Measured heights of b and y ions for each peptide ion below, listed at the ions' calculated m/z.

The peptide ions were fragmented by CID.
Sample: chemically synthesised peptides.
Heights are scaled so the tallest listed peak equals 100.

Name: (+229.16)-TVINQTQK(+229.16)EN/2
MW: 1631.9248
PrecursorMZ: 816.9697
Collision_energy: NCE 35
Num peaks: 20
331.218 19 b1
430.286 26 b2
488.767 5 y6²⁺
543.370 26 b3
545.788 3 y7²⁺
602.330 5 y8²⁺
619.361 3 y3
651.864 7 y9²⁺
657.413 33 b4
686.422 57 b8²⁺
747.420 12 y4
750.943 100 b9²⁺
785.472 81 b5
848.468 17 y5
886.520 16 b6
976.526 5 y6
1014.578 10 b7
1090.569 28 y7
1203.653 10 y8
1302.721 12 y9

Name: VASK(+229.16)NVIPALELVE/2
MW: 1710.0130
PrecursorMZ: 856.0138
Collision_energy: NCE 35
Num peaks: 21
489.255 3 y4
555.348 2 b9²⁺
602.340 4 y5
611.890 3 b10²⁺
615.403 2 b4
673.377 3 y6
676.411 46 b11²⁺
727.445 4 y11²⁺
729.446 4 b5
732.953 85 b12²⁺
770.429 61 y7
782.487 100 b13²⁺
806.480 5 y13²⁺
828.514 16 b6
883.513 6 y8
941.598 98 b7
1096.625 2 y10
1109.688 4 b9
1222.772 7 b10
1351.815 4 b11
1464.899 1 b12

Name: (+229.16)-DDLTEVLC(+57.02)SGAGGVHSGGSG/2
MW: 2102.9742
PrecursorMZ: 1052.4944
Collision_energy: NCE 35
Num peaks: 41
345.197 22 b1
460.224 16 b2
465.207 1 y12²⁺
501.205 11 y6
545.223 4 y13²⁺
573.308 7 b3
600.274 2 y7
601.765 4 y14²⁺
651.299 6 y15²⁺
657.295 5 y8
674.356 8 b4
714.317 9 y9
715.820 5 y16²⁺
766.344 7 y17²⁺
785.354 9 y10
803.398 27 b5
822.886 12 y18²⁺
842.375 15 y11
870.925 41 b15²⁺
880.399 28 y19²⁺
902.467 40 b6
914.441 20 b16²⁺
929.407 25 y12
942.952 11 b17²⁺
971.462 32 b18²⁺
1014.978 100 b19²⁺
1015.551 69 b7
1089.438 12 y13
1175.582 20 b8
1202.522 15 y14
1262.614 12 b9
1301.590 13 y15
1319.635 5 b10
1390.672 11 b11
1430.633 5 y16
1447.694 7 b12
1504.715 9 b13
1531.681 6 y17
1603.783 21 b14
1644.765 5 y18
1759.792 9 y19

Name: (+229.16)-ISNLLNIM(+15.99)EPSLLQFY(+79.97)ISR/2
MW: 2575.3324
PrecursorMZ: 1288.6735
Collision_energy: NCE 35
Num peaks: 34
375.235 2 y3
430.286 4 b2
544.329 24 b3
603.800 4 y9²⁺
618.265 4 y4
657.413 19 b4
765.333 17 y5
770.497 27 b5
790.365 4 y12²⁺
884.540 46 b6
893.392 4 y6
903.928 4 y14²⁺
960.470 3 y15²⁺
997.624 45 b7
1006.476 26 y7
1017.013 7 y16²⁺
1074.034 4 y17²⁺
1117.550 6 y18²⁺
1119.560 15 y8
1144.660 32 b8
1206.592 51 y9
1273.702 53 b9
1303.645 100 y10
1370.755 4 b10
1432.687 7 y11
1457.787 5 b11
1570.871 14 b12
1579.723 24 y12
1683.955 13 b13
1692.807 15 y13
1806.850 14 y14
1812.014 9 b14
1919.934 10 y15
1959.082 3 b15

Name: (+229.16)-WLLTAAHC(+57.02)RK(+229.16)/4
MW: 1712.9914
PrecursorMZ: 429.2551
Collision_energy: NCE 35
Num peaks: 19
231.474 1 y3³⁺
277.160 4 y4³⁺
300.839 4 y5³⁺
324.518 8 y6³⁺
346.707 5 y3²⁺
358.201 30 y7³⁺
376.276 26 y1
395.896 6 y8³⁺
415.237 18 y4²⁺
416.250 5 b1
446.915 18 b9³⁺
450.755 22 y5²⁺
486.274 29 y6²⁺
511.803 1 b7²⁺
529.334 38 b2
536.798 100 y7²⁺
593.340 6 y8²⁺
642.418 15 b3
743.465 2 b4

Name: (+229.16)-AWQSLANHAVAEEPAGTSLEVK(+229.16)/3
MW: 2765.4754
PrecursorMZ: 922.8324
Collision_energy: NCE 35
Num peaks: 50
359.239 1 y4²⁺
376.276 11 y1
475.344 4 y2
487.287 1 b2
517.308 1 y8²⁺
565.835 8 y9²⁺
569.304 23 b8²⁺
604.387 32 y3
615.345 2 b3
630.356 3 y10²⁺
654.357 43 b10²⁺
689.875 18 b11²⁺
694.877 3 y11²⁺
702.377 2 b4
717.471 9 y4
730.396 5 y12²⁺
754.396 31 b12²⁺
779.930 1 y13²⁺
804.503 14 y5
815.461 6 b5
818.918 100 b13²⁺
867.444 10 b14²⁺
883.978 23 y15²⁺
886.498 8 b6
902.963 12 b15²⁺
905.551 18 y6
931.473 2 b16²⁺
940.999 2 y16²⁺
962.572 11 y7
976.518 2 y17²⁺
981.997 8 b17²⁺
1000.541 12 b7
1025.513 3 b18²⁺
1033.609 6 y8
1076.576 1 y19²⁺
1082.055 3 b19²⁺
1130.662 63 y9
1137.600 6 b8
1146.577 12 b20²⁺
1196.111 8 b21²⁺
1208.637 2 b9
1233.645 1 y21²⁺
1259.704 13 y10
1307.706 3 b10
1378.743 2 b11
1388.747 6 y11
1459.784 9 y12
1507.786 1 b12
1558.853 5 y13
1636.828 3 b13

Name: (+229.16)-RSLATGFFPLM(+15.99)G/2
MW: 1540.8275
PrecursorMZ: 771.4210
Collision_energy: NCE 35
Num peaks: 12
433.212 33 y4
555.319 40 b8²⁺
580.280 13 y5
586.387 7 b3
603.845 47 b9²⁺
657.424 13 b4
660.387 100 b10²⁺
727.348 7 y6
733.905 60 b11²⁺
962.562 27 b7
1109.630 93 b8
1319.767 13 b10

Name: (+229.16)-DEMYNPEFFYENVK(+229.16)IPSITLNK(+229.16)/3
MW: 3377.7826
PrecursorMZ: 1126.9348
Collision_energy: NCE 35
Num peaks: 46
345.197 6 b1
376.276 9 y1
474.240 11 b2
490.319 7 y2
603.403 5 y3
605.280 11 b3
704.450 10 y4
736.484 9 y9²⁺
768.344 15 b4
786.018 7 y10²⁺
817.534 4 y5
843.040 15 y11²⁺
882.386 43 b5
904.567 5 y6
907.561 7 y12²⁺
979.439 3 b6
989.093 4 y13²⁺
1001.619 100 y7
1062.627 12 y14²⁺
1108.482 13 b7
1114.703 11 y8
1133.051 56 b14²⁺
1136.161 5 y15²⁺
1189.593 80 b15²⁺
1200.683 3 y16²⁺
1238.119 2 b16²⁺
1249.209 39 y17²⁺
1255.550 11 b8
1281.635 4 b17²⁺
1306.230 15 y18²⁺
1338.177 3 b18²⁺
1387.762 9 y19²⁺
1388.701 4 b19²⁺
1402.619 8 b9
1445.243 3 b20²⁺
1453.282 5 y20²⁺
1471.961 12 y9
1502.264 4 b21²⁺
1517.804 7 y21²⁺
1565.682 4 b10
1571.030 2 y10
1685.073 2 y11
1694.725 5 b11
1808.768 3 b12
1814.115 2 y12
1907.836 5 b13

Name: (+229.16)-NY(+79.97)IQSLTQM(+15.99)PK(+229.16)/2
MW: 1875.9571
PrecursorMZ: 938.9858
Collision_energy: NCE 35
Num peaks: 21
344.213 6 b1
376.276 19 y1
473.328 100 y2
587.243 14 b2
620.364 24 y3
700.327 22 b3
748.422 23 y4
767.383 2 y10²⁺
828.385 42 b4
849.470 47 y5
915.417 7 b5
962.554 10 y6
1028.502 14 b6
1049.586 22 y7
1129.549 4 b7
1177.645 18 y8
1257.608 26 b8
1290.729 7 y9
1404.643 46 b9
1501.696 2 b10
1533.759 2 y10

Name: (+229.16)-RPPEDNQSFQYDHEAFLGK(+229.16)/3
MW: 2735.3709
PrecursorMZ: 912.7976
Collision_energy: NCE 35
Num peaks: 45
376.276 17 y1
386.271 7 b1
412.727 6 b5²⁺
433.297 16 y2
447.268 77 y6²⁺
469.748 1 b6²⁺
515.798 3 y7²⁺
546.381 13 y3
573.311 1 y8²⁺
577.294 1 b8²⁺
650.828 2 b9²⁺
693.450 24 y4
709.419 100 b4
714.857 9 b10²⁺
718.872 16 y10²⁺
764.487 32 y5
792.406 3 y11²⁺
796.389 5 b11²⁺
824.446 25 b5
835.922 4 y12²⁺
853.902 84 b12²⁺
893.529 14 y6
922.432 19 b13²⁺
938.489 2 b6
956.973 49 y14²⁺
986.953 18 b14²⁺
1014.487 7 y15²⁺
1022.472 28 b15²⁺
1030.588 31 y7
1066.548 4 b7
1079.008 2 y16²⁺
1096.006 11 b16²⁺
1127.534 2 y17²⁺
1152.548 17 b17²⁺
1153.580 6 b8
1176.061 25 y18²⁺
1181.058 4 b18²⁺
1300.648 4 b9
1308.679 4 y9
1428.707 3 b10
1436.737 3 y10
1591.770 2 b11
1670.838 1 y12
1706.797 7 b12
1912.939 1 y14

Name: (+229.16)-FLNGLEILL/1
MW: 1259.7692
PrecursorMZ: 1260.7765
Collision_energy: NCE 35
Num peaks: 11
377.239 2 b1
490.323 6 b2
604.366 26 b3
657.418 2 y6
661.387 4 b4
771.461 3 y7
774.471 9 b5
884.545 1 y8
903.514 44 b6
1016.598 87 b7
1129.682 100 b8

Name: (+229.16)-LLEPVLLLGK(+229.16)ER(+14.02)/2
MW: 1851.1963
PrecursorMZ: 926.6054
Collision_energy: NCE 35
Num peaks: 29
318.177 1 y2
343.254 23 b1
456.338 22 b2
479.816 1 y6²⁺
536.358 2 y7²⁺
585.381 70 b3
585.892 16 y8²⁺
634.419 17 y9²⁺
675.435 4 y3
682.434 7 b4
698.940 4 y10²⁺
732.457 15 y4
755.482 9 y11²⁺
768.020 8 b10²⁺
781.502 15 b5
832.542 9 b11²⁺
845.541 14 y5
894.586 82 b6
958.625 14 y6
1007.670 11 b7
1071.709 14 y7
1120.754 8 b8
1170.777 3 y8
1177.776 2 b9
1267.830 100 y9
1396.873 20 y10
1509.957 21 y11
1535.034 1 b10
1664.076 9 b11

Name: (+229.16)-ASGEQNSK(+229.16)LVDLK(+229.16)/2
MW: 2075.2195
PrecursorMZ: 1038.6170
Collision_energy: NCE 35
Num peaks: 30
376.276 31 y1
388.239 2 b2
445.261 1 b3
489.360 98 y2
574.303 8 b4
587.402 4 y6²⁺
604.387 33 y3
630.918 3 y7²⁺
687.393 8 b9²⁺
702.362 8 b5
703.455 11 y4
736.927 9 b10²⁺
751.969 7 y9²⁺
794.441 96 b11²⁺
816.539 24 y5
845.001 3 y11²⁺
850.983 7 b12²⁺
888.517 43 y12²⁺
903.437 10 b7
1173.797 5 y6
1260.829 24 y7
1373.779 12 b9
1374.872 12 y8
1472.847 30 b10
1502.931 2 y9
1587.874 100 b11
1631.973 5 y10
1688.995 2 y11
1700.958 6 b12
1776.027 1 y12

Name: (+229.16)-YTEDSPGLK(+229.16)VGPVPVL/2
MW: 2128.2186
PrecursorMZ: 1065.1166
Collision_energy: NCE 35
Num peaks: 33
393.234 6 b1
494.281 4 b2
524.344 13 y5
581.366 2 y6
623.324 10 b3
652.929 1 y11²⁺
680.434 2 y7
696.445 1 y12²⁺
725.403 35 b9²⁺
738.351 100 b4
753.958 2 y13²⁺
774.937 42 b10²⁺
803.448 36 b11²⁺
818.480 5 y14²⁺
825.383 22 b5
851.974 22 b12²⁺
869.003 7 y15²⁺
901.509 17 b13²⁺
922.436 6 b6
950.035 63 b14²⁺
979.457 7 b7
999.569 4 b15²⁺
1037.692 34 y8
1092.541 7 b8
1150.776 2 y9
1207.798 4 y10
1304.850 16 y11
1391.882 42 y12
1449.799 11 b9
1506.909 5 y13
1548.867 13 b10
1605.889 11 b11
1737.000 2 y15